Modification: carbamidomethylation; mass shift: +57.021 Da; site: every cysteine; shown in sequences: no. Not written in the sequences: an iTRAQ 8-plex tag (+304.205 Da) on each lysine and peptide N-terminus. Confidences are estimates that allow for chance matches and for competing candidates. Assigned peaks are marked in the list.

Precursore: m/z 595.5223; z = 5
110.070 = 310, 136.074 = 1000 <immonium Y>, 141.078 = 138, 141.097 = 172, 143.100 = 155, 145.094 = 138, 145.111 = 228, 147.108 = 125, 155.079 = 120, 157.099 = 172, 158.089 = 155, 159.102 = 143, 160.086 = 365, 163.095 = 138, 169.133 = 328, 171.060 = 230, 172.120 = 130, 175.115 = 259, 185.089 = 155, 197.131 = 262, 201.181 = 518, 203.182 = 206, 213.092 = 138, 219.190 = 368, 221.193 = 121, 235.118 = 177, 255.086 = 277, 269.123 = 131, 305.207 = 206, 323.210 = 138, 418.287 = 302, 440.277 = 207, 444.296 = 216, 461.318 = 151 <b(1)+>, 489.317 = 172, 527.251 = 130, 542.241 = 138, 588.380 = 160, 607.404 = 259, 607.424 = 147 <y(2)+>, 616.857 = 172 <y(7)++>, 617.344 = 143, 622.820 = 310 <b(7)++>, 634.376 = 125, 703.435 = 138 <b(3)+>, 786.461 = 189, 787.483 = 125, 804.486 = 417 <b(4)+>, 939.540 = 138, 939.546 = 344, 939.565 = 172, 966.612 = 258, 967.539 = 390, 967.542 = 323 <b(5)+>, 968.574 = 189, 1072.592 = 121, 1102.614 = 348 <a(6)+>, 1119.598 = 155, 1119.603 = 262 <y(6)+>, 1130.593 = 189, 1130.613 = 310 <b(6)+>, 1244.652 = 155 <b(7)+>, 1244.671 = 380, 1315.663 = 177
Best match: RLETYYNATEPVISFYDKR (0.99)
Modifications: only the fixed ones
Theoretical neutral mass: 2972.5857 Da
Mass error: -3.6 ppm
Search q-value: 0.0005
From protein: Adenylate kinase isoenzyme 1 (Ak1, Q9R0Y5)
Residues: 149-167
Measured neutral mass: 2972.575 Da
Order not fixed by the main ion series: L2-E3, A8-V12, S14-D17, K18-R19

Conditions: The analysed material came from Mus musculus. Recorded for this sample: material: cultured fibroblast cells; time: 24 h treatment; medium: DMEM with 10% fetal bovine serum; mixed in run: normal NIH-3T3 and Ras-transformed NIH-3T3 cells treated with vehicle (DMSO), geldanamycin, PU-H71 or pochoxime A. Digested with trypsin. These spectra were measured on TripleTOF 5600.